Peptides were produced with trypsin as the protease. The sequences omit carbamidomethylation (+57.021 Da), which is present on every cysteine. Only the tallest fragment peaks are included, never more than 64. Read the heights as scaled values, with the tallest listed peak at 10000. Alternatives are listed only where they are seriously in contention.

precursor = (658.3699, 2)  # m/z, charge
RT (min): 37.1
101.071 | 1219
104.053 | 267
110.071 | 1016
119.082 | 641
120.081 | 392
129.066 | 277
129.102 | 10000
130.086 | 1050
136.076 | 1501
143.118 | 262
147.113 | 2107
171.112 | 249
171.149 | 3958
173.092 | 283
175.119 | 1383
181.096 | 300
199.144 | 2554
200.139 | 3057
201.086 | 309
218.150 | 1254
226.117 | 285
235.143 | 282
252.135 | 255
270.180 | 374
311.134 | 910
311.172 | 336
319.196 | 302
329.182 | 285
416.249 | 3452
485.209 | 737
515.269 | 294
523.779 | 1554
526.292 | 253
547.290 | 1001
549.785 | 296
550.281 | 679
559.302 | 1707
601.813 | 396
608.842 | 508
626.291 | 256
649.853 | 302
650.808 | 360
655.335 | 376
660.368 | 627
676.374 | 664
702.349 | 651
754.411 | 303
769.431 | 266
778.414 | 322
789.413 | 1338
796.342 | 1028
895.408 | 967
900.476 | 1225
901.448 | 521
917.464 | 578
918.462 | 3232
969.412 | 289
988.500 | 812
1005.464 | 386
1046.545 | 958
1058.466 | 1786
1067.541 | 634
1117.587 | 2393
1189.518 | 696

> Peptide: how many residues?
The peptide has 12 residues.

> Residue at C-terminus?
The residue is lysine (K).

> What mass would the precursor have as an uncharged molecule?
Using (m/z − 1.00728) × 2, the mass is 1314.725 Da.

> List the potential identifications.
#1 VVAKEELMPTAK (very high)

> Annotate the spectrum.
{"104.053": "Imm-M", "129.102": "y1-H2O", "130.086": "y1-NH3", "143.118": "int. VA-CO", "147.113": "y1", "171.112": "int. VA", "171.149": "a2", "173.092": "int. TA", "199.144": "b2", "200.139": "y2-H2O", "218.150": "y2", "270.180": "b3", "311.172": "int. AKE-H2O", "319.196": "y3", "329.182": "int. AKE", "416.249": "y4", "515.269": "y9-NH3^2+", "523.779": "y9^2+", "547.290": "y5", "559.302": "y10^2+", "608.842": "y11^2+", "649.853": "prec-NH3^2+", "660.368": "y6", "769.431": "b7", "789.413": "y7", "900.476": "b8", "901.448": "y8-NH3", "918.462": "y8", "1046.545": "y9", "1117.587": "y10"}